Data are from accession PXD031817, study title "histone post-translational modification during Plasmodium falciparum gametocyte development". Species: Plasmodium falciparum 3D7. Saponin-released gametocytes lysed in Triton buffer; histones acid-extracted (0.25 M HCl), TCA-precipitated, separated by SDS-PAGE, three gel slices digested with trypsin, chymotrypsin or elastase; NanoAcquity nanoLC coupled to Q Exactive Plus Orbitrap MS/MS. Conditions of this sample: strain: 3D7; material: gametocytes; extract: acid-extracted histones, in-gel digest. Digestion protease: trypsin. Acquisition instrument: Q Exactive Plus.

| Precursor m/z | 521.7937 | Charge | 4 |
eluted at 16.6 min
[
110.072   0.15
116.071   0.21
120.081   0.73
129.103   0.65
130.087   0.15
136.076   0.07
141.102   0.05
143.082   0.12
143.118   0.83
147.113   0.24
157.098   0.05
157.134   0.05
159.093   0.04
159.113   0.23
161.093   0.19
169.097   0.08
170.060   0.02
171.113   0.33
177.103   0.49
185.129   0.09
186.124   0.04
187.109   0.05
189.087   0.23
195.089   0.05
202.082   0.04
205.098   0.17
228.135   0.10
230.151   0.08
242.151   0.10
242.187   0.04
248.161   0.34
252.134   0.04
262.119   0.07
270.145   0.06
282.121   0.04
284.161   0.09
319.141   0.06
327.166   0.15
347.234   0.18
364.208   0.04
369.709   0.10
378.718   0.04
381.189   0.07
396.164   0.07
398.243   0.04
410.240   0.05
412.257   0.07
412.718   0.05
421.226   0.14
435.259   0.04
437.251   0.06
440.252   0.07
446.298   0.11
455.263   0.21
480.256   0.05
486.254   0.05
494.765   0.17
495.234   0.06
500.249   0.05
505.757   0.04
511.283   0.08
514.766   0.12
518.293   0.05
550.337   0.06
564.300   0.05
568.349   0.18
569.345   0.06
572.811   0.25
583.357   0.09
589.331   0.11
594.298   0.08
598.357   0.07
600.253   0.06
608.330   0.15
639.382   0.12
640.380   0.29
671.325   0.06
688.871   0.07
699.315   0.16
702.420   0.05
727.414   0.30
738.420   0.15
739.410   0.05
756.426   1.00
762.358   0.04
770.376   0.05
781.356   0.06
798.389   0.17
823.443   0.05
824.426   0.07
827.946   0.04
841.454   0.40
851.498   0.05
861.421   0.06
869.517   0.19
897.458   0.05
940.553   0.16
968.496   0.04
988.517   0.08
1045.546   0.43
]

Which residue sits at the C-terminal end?
The residue is lysine (K).

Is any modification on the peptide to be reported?
No.

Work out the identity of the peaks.
110.072  imm H
116.071  y(2)-NH3(2+)
120.081  imm F
129.103  y(1)-H2O
130.087  y(1)-NH3
141.102  int PA-CO
143.118  int GI-CO
147.113  y(1)
157.098  int VG
157.134  int IA-CO
161.093  a(2)
169.097  int PA
171.113  int GI
177.103  int GF-CO
185.129  int IA
189.087  b(2)
195.089  int GH
202.082  int NS
205.098  int GF
228.135  int AVG
230.151  y(2)-H2O
242.151  int GIA
242.187  int IK
248.161  y(2)
252.134  int PAT-H2O
262.119  int FN
270.145  int PAT
282.121  int SGH
284.161  b(3)-H2O
319.141  int GFN
327.166  int PATG
364.208  y(7)(2+)
369.709  b(8)-H2O(2+)
378.718  b(8)(2+)
381.189  int SGHV
396.164  int NSGH
398.243  int KPAT
412.257  b(4)-H2O
412.718  y(8)-NH3(2+)
435.259  b(9)(2+)
437.251  int HVVT
440.252  int PATGI
446.298  y(4)
486.254  y(9)-NH3(2+)
494.765  y(9)(2+)
514.766  y(10)-NH3(2+)
564.300  y(11)-NH3(2+)
572.811  y(11)(2+)
583.357  y(5)
598.357  b(6)
608.330  y(12)(2+)
640.380  y(6)
727.414  y(7)
738.420  b(8)-H2O
756.426  b(8)
823.443  y(8)-H2O
824.426  y(8)-NH3
827.946  y(17)(2+)
841.454  y(8)
851.498  b(9)-H2O
869.517  b(9)
940.553  b(10)
988.517  y(9)
1045.546  y(10)

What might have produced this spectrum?
STIKPATGIAVGFNSGHVVTK, probability 0.99

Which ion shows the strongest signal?
m/z 756.426 is identified as b(8), representing the first 8 residues (STIKPATG), charge 1+.